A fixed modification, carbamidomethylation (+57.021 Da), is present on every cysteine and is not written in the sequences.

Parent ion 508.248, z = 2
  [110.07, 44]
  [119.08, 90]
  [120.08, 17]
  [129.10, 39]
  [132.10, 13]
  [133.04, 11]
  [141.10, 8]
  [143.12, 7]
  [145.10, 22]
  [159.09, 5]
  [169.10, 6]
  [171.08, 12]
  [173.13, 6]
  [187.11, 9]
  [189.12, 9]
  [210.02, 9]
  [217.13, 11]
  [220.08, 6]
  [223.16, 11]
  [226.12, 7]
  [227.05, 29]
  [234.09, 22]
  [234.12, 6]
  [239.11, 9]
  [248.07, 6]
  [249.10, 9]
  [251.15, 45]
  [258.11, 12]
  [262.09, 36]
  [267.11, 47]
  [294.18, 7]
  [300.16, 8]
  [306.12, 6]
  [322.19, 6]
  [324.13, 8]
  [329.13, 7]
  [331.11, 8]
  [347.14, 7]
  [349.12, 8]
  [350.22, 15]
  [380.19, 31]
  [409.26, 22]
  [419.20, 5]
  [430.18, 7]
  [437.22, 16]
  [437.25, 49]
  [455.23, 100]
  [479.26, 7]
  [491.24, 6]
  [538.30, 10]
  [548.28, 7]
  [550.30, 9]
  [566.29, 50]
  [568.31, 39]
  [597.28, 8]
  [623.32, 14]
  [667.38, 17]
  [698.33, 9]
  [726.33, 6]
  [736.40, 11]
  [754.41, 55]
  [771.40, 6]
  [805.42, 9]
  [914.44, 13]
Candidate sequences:
#1 TCSVLHEGL (prob. 99%)
Molecular formula: C42H70N12O15S
Calculated mass: 1014.4804 Da
Explained intensity: 49%
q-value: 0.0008
Order taken from the database: none
Assignments: {"455.23": "y4", "754.41": "y7", "437.25": "SVLH internal", "110.07": "H immonium", "568.31": "y5", "262.09": "b2", "380.19": "LHE internal", "234.09": "a2", "667.38": "y6", "437.22": "y4-H2O", "350.22": "VLH internal", "914.44": "y8", "132.10": "y1", "133.04": "C(cam) immonium", "736.40": "y7-H2O", "550.30": "y5-H2O", "698.33": "b6", "189.12": "y2", "331.11": "b3-H2O", "300.16": "y3-H2O", "349.12": "b3", "324.13": "HEG internal", "430.18": "b4-H2O", "347.14": "CSV internal", "479.26": "VLHE internal", "329.13": "CSV-H2O internal", "306.12": "HEG-H2O internal"}

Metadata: The sample was prepared from Caenorhabditis elegans. Recorded for this sample: strain: syp-4::ha(ie29); gfp::cosa-1(meIs8); genotype: HA-tagged SYP-4, GFP-tagged COSA-1; material: meiotic nuclei from germline; time: young adult (48 hours after L1); medium: peptone-enriched nematode growth medium with E. coli OP50; treatment: bait: anti-HA antibody (SYP-4::HA); extract: anti-HA immunoprecipitation, in-gel digestion. Protein cleavage by chymotrypsin.